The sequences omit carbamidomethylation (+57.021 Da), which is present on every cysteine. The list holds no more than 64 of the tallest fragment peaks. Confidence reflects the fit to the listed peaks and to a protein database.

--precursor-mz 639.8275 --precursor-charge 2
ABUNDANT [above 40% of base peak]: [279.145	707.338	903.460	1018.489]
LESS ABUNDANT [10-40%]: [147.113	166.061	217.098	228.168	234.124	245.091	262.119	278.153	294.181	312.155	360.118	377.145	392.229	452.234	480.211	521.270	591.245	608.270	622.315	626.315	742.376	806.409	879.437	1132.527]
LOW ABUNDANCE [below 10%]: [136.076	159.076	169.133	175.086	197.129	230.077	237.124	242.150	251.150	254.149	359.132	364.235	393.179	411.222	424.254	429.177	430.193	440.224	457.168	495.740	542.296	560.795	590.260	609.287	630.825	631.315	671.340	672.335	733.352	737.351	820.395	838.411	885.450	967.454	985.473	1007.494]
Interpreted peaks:
- 147.113: y(1)
- 294.181: y(2)
- 542.296: y(4)
- 671.340: y(5)
- 742.376: y(6)
- 879.437: y(7)
- 440.224: y(7) 2+
- 1007.494: y(8)
- 560.795: y(9) 2+
- 159.076: b(2)
- 737.351: b(7)
- 838.411: b(8)
- 985.473: b(9)
- 495.740: y(8)-NH3 2+
- 254.149: b(3)-H2O
- 820.395: b(8)-H2O
- 967.454: b(9)-H2O
- 630.825: parent-H2O 2+
- 631.315: parent-NH3 2+
Sequence: GTLQHAETFFK 0.99
PTMs: none | Molecular formula: C59H87N15O17 | Precursor error: +0.0 ppm | Bond coverage: 9 of 10 | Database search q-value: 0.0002 | Measured neutral mass: 1277.640 Da
Probably mixed in: FNDPVVQSDMK (2+, m/z 640.30): b(2) 262.119, y(2) 278.153, b(3) 377.145, y(3) 393.179, y(4) 480.211, y(5) 608.270, b(6) 672.335, y(6) 707.338, y(7) 806.409, y(8) 903.460, y(9) 1018.489, y(10) 1132.527

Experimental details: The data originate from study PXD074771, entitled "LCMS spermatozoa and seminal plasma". The sample was prepared from Equus caballus. Sample details: material: spermatozoa (semen pellet). Proteolysis: trypsin. The fragmentation method was HCD, and the measurements were made on Q Exactive HF.